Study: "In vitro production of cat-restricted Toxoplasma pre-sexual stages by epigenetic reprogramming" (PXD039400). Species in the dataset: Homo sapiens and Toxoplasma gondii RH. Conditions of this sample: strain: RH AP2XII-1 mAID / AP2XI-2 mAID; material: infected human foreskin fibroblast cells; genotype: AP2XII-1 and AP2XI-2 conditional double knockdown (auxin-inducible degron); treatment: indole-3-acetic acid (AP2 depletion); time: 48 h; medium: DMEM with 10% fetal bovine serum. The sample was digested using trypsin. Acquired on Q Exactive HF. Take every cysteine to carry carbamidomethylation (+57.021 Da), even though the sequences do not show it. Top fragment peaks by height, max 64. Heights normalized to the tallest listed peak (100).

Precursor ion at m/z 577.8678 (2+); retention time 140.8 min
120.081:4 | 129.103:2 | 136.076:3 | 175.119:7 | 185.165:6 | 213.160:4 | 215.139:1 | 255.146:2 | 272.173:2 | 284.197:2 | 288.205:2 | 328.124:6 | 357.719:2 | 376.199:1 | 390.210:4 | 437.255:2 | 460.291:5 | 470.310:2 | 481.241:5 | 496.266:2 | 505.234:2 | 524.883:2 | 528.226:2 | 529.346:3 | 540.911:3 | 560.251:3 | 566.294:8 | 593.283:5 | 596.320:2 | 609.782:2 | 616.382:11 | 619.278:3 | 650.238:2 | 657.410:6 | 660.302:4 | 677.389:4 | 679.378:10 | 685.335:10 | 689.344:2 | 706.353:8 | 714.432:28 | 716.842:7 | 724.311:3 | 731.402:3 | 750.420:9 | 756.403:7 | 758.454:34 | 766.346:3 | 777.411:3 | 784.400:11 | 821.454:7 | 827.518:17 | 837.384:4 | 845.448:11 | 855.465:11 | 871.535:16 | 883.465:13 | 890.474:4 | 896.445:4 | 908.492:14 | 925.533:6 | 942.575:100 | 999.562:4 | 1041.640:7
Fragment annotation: y8 at 942.575, y6 at 758.454, y7 at 871.535, y1 at 175.119, y9 at 1041.640, y5 at 657.410, a2 at 185.165, b2 at 213.160, y4 at 529.346, y2 at 288.205, b3 at 284.197
Proposed peptide: LVALTQQLLR
Estimated probability: 99%
Alternatives: n/a
PTMs: none
Mass error: +2.4 ppm
Bonds covered: 8 of 9
Protein: Golgi SNARE protein, putative (BN1205_064070, B9PLX3)
Protein positions: 65-74
Observed mass: 1153.721 Da
Residues whose order the peaks leave open: Q7-L8
Likely also present: GAQPSPFVPVR, 2+, precursor 577.82. Ions: y4 at 470.310, b7 at 685.335, y6 at 714.432, b8 at 784.400